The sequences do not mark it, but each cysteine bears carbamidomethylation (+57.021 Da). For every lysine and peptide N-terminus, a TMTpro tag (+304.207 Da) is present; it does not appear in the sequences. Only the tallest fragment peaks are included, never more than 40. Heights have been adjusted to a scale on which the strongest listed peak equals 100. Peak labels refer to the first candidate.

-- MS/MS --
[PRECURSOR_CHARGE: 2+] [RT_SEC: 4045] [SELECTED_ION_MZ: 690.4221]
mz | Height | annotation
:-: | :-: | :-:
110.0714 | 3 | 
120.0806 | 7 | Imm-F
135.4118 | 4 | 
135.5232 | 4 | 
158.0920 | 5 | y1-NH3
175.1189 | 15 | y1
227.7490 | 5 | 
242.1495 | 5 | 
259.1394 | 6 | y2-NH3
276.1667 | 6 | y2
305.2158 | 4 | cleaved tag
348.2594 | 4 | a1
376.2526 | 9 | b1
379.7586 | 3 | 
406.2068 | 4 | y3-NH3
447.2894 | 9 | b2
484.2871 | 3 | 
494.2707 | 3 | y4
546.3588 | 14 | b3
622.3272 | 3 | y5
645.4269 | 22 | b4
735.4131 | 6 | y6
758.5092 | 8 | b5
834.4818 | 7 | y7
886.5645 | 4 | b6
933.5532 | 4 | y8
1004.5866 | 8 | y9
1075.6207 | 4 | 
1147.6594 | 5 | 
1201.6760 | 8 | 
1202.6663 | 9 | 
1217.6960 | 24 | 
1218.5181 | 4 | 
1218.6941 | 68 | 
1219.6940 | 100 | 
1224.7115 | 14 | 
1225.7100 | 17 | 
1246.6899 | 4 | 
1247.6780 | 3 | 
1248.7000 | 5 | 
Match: AAVVIQAFTR, 0.99
Mods: only the fixed ones
Monoisotopic mass: 1378.8257 Da
Share of listed intensity explained: 33%
Cleavages seen: 8 of 9
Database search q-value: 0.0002
Organism: Homo sapiens
Observed mass: 1378.830 Da

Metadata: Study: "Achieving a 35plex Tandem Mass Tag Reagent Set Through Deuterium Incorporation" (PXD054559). Biological source: Homo sapiens. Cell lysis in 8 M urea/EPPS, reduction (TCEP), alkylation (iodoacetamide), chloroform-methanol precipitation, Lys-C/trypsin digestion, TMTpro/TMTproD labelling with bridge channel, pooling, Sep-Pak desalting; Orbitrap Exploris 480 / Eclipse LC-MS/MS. Proteins were subjected to digestion with trypsin. MS2 fragmentation method: HCD.